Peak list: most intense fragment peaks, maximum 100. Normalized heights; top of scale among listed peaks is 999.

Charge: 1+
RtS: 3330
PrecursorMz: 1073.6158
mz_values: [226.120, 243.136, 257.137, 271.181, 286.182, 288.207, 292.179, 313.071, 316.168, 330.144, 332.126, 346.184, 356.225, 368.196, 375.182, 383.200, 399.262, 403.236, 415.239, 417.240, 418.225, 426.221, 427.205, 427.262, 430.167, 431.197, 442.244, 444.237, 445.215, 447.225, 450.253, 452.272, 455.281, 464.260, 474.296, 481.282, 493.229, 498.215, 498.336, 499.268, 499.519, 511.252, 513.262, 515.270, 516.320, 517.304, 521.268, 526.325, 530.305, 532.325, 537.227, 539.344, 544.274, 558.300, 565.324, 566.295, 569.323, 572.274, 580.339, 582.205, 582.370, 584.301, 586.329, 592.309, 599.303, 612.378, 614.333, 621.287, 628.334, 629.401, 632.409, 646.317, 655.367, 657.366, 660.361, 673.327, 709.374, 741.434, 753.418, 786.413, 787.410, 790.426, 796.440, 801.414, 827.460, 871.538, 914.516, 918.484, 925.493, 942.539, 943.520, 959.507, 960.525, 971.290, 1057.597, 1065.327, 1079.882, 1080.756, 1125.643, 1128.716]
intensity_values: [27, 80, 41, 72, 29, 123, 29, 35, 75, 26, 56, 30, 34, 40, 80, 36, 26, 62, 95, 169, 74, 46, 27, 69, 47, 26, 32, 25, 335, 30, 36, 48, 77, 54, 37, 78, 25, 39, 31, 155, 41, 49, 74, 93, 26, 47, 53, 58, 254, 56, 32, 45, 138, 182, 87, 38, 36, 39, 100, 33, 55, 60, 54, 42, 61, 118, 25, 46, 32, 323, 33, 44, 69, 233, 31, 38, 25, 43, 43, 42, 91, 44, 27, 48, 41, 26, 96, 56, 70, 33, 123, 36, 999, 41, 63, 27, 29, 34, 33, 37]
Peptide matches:
- AMIELVERL (firm)
Mods: none | Chemical formula: C47H84N12O14S | Matched intensity: 30% | Bonds covered: 7 of 8 | Protein: Tripartite motif-containing protein 44 (TRIM44, Q96DX7) | Position in protein: 233-241 | Protein's organism: Homo sapiens | Residues whose order the peaks leave open: A1-M2
Peak assignments: y2 (288.207); b3 (316.168); int IEL (356.225); y3 (417.240); b4-H2O (427.205); b4 (445.215); y4 (516.320); a5 (530.305); b5 (558.300); y5-NH3 (612.378); y5 (629.401); b6 (657.366); y6-NH3 (741.434); b7 (786.413); y7 (871.538); a8 (914.516); b8-NH3 (925.493); b8 (942.539)

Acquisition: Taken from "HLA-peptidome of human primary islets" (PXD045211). The analysed material came from Homo sapiens. Note that the peptides were measured with no protease digestion. Run on timsTOF SCP.